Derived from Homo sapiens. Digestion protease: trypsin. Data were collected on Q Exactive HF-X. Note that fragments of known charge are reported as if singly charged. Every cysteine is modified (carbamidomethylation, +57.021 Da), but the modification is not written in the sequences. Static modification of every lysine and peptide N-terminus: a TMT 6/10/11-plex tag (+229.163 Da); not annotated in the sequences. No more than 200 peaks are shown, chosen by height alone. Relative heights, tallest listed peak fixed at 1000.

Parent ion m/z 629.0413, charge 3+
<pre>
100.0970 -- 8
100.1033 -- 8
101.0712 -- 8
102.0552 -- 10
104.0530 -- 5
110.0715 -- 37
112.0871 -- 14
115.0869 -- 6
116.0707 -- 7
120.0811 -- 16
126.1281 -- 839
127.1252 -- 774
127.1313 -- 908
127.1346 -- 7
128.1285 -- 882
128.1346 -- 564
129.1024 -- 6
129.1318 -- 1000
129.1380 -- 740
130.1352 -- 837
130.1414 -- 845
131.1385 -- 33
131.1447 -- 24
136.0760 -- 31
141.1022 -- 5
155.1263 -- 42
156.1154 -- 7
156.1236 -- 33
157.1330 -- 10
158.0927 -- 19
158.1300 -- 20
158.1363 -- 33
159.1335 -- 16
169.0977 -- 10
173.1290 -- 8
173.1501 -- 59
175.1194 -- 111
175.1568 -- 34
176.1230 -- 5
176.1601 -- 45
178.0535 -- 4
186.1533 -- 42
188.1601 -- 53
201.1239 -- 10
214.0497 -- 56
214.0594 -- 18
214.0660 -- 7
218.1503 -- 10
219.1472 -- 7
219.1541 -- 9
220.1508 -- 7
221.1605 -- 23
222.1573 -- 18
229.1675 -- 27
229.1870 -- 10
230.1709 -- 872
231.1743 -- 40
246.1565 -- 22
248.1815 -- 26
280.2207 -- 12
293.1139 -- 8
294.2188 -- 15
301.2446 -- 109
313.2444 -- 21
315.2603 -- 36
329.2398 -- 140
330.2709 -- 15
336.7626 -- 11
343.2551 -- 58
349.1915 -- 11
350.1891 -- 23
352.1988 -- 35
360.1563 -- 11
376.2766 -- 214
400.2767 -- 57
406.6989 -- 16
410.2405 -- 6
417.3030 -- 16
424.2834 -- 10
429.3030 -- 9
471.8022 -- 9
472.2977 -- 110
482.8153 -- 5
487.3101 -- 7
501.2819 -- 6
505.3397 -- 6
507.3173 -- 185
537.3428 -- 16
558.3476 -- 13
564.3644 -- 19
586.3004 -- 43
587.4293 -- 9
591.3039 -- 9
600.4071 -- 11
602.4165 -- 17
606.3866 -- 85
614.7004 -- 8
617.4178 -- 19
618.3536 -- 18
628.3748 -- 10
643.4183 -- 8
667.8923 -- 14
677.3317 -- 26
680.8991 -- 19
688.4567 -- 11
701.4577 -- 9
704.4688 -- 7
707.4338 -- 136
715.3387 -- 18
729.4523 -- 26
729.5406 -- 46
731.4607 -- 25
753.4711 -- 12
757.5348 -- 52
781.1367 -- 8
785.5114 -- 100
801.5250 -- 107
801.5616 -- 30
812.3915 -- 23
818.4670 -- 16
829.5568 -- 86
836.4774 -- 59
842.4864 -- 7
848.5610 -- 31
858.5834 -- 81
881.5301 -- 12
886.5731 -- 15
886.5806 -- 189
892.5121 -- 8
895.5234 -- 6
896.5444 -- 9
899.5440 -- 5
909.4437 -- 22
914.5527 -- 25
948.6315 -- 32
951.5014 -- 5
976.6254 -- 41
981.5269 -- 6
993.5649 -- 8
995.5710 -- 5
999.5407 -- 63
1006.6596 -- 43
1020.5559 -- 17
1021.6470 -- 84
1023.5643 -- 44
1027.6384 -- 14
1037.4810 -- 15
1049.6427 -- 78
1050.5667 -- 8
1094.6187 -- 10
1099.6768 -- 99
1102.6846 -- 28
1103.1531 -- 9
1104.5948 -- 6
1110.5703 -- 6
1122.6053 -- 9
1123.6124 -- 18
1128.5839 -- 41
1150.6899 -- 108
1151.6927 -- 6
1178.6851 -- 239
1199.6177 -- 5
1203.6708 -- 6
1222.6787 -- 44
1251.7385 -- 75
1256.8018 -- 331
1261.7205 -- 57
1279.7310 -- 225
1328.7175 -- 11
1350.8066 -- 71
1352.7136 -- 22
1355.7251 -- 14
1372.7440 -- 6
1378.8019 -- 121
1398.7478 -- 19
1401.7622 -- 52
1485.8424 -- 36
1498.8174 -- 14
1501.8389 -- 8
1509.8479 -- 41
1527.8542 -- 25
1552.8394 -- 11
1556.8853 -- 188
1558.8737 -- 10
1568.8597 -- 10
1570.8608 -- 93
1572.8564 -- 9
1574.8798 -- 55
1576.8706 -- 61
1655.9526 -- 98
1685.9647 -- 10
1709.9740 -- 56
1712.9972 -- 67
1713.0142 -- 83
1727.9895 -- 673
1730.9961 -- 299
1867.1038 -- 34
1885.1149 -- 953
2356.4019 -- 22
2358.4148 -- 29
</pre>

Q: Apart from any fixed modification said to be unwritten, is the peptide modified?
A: None.

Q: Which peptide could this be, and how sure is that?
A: VAKEYETVMK
How sure: 99%

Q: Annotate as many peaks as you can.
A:
* 376.2766 = y1 +K
* 507.3173 = y2 +M
* 606.3866 = y3 +V
* 707.4338 = y4 +T
* 836.4774 = y5 +E
* 999.5407 = y6 +Y
* 1128.5839 = y7 +E
* 1485.8424 = y8 +K
* 1556.8853 = y9 +A
* 329.2398 = b1 +V
* 400.2767 = b2 +A
* 757.5348 = b3 +K
* 886.5806 = b4 +E
* 1049.6427 = b5 +Y
* 1178.6851 = b6 +E
* 1279.7310 = b7 +T
* 1378.8019 = b8 +V
* 1509.8479 = b9 +M
* 818.4670 = y5-H2O
* 981.5269 = y6-H2O
* 1110.5703 = y7-H2O
* 1261.7205 = b7-H2O
* 680.8991 = b8-H2O++
* 301.2446 = a1
* 729.5406 = a3
* 858.5834 = a4
* 1021.6470 = a5
* 1150.6899 = a6
* 1251.7385 = a7
* 1350.8066 = a8
* 1885.1149 = prec
* 558.3476 = internal-AKE
* 102.0552 = imm. E
* 104.0530 = imm. M
* 136.0760 = imm. Y
* 230.1709 = cleaved tag
* 126.1281 = reporter ion
* 127.1252 = reporter ion
* 127.1313 = reporter ion
* 127.1346 = reporter ion
* 128.1285 = reporter ion
* 128.1346 = reporter ion
* 129.1318 = reporter ion
* 129.1380 = reporter ion
* 130.1352 = reporter ion
* 130.1414 = reporter ion
* 131.1385 = reporter ion
* 131.1447 = reporter ion
* 231.1743 = cleaved tag 13C
* 1151.6927 = a6 13C

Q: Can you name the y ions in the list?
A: y1, y2, y3, y4, y5, y6, y7, y8 and y9.